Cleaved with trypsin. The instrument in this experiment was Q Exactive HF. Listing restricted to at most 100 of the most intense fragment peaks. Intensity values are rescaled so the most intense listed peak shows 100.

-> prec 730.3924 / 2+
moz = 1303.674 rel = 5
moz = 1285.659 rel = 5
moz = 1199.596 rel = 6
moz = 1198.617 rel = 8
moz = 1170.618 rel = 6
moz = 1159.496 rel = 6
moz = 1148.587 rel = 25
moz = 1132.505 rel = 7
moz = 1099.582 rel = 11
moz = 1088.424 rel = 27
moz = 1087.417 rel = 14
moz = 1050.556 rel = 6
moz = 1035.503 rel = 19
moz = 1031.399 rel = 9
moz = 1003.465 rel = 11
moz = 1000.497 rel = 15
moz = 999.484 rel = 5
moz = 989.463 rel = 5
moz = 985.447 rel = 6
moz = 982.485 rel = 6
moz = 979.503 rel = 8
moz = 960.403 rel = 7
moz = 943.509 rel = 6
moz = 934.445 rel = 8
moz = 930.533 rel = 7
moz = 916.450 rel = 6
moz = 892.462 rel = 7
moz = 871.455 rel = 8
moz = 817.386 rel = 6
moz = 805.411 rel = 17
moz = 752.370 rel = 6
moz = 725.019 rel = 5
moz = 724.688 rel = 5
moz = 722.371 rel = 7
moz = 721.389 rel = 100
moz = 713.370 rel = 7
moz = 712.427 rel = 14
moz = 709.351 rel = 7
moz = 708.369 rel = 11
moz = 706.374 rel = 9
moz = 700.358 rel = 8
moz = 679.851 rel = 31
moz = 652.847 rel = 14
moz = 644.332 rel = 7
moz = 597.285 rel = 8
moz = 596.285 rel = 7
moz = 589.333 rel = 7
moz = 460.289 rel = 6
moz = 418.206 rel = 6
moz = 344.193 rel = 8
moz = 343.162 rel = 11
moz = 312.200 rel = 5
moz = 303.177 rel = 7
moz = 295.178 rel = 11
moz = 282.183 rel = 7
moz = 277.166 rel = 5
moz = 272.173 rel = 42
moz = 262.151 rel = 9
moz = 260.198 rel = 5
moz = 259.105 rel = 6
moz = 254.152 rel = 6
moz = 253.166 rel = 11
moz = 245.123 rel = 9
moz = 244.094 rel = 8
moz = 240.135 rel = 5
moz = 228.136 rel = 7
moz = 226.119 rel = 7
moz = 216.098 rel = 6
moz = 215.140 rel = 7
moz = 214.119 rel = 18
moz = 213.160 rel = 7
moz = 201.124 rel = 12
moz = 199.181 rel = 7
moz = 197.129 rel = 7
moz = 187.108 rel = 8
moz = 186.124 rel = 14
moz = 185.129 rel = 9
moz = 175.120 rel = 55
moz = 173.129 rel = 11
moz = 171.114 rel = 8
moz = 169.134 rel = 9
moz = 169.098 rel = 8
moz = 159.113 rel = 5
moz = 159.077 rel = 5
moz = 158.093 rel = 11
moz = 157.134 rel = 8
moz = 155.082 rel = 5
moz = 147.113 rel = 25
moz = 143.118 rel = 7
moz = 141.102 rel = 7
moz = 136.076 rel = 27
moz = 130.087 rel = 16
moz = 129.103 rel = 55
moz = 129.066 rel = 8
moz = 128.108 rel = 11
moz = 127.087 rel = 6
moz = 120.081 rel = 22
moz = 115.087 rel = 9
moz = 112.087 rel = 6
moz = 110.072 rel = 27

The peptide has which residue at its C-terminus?
Residue: arginine (R).

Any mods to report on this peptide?
Yes. Modification(s): acetylation on the N-terminus.

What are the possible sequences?
[Acetyl]-LRITESEEVVSR
Reliability: 85%
Lower-ranked matches: another sequence or form, 15%

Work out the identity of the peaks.
175.12 (y1), 262.15 (y2), 460.29 (y4), 589.33 (y5), 805.41 (y7), 934.45 (y8), 1035.50 (y9), 1148.59 (y10), 652.85 (y11^2), 312.20 (b2), 871.46 (b7), 1000.50 (b8), 1099.58 (b9), 1198.62 (b10), 1285.66 (b11), 158.09 (y1-NH3), 245.12 (y2-NH3), 344.19 (y3-NH3), 700.36 (y6-H2O), 916.45 (y8-H2O), 644.33 (y11-NH3^2), 295.18 (b2-NH3), 982.49 (b8-H2O), 128.11 (a1), 721.39 (precursor-H2O^2), 112.09 (imm R-NH3)

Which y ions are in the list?
y1, y2, y4, y5, y7, y8, y9, y10 and y11.

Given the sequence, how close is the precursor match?
m/z calculated: 730.3912. Resulting error: +1.7 ppm.

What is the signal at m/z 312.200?
The m/z 312.200 peak is b2, meaning the first 2 residues (LR), charge 1+.

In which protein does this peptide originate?
Prelamin-A/C (LMNA, P02545), residues 61 to 72.